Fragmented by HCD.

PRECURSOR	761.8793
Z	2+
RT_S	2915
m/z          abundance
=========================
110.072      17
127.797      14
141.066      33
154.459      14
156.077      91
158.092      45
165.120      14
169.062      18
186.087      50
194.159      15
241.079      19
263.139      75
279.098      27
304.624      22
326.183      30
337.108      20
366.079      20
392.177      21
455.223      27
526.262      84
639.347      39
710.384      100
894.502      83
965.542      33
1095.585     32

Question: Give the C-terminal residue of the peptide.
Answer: It is histidine (H).

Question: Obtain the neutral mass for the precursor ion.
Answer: That works out to 1521.744 Da: (m/z − 1.00728) × 2.

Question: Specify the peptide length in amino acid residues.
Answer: Length: 16 residues.

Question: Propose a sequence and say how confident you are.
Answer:
#1 NAGGEEAALALAEGLH (99%)

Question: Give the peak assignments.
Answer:
110.07 → H immonium
156.08 → y1
158.09 → a2
169.06 → b2-NH3
186.09 → b2
326.18 → y3
455.22 → y4
526.26 → y5
639.35 → y6
710.38 → y7
894.50 → y9
965.54 → y10

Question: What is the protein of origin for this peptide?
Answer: Deoxyhypusine hydroxylase (DOHH, Q9BU89), residues 184 to 199.

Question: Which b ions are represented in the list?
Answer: b2.

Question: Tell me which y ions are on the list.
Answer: y1, y3, y4, y5, y6, y7, y9 and y10.

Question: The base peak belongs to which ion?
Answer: The m/z 710.384 peak is y7, meaning the last 7 residues (ALAEGLH), charge 1+.